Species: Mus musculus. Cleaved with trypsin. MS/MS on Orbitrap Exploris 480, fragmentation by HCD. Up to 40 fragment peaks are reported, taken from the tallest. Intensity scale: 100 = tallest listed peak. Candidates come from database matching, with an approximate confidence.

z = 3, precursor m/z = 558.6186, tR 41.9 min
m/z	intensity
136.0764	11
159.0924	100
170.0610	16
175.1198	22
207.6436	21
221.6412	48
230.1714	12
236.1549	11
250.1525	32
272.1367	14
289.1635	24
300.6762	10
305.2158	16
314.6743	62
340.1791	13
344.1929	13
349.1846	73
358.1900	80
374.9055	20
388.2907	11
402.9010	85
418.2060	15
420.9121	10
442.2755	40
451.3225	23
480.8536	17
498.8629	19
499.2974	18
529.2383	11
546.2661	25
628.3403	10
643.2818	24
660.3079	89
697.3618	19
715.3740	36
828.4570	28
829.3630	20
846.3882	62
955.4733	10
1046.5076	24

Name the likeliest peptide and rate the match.
1. [+304.2071]-HGESLWNQENR [very high, 99%]

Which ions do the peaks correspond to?
159.0924 [imm. W] | 660.3079 [y(5)] | 358.1900 [b(4)++] | 349.1846 [b(4)-H2O++] | 314.6743 [b(3)++] | 846.3882 [y(6)] | 221.6412 [b(1)++] | 442.2755 [b(1)] | 715.3740 [b(4)] | 250.1525 [b(2)++] | 828.4570 [b(5)] | 546.2661 [y(4)] | 1046.5076 [y(8)] | 643.2818 [y(5)-NH3] | 289.1635 [y(2)] | 175.1198 [y(1)] | 829.3630 [y(6)-NH3] | 697.3618 [b(4)-H2O] | 499.2974 [b(2)] | 305.2158 [tag ion] | 418.2060 [y(3)] | 272.1367 [y(2)-NH3] | 529.2383 [y(4)-NH3] | 628.3403 [b(3)]

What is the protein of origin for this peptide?
Phosphoglycerate mutase 2 (Pgam2, O70250), residues 11 to 21.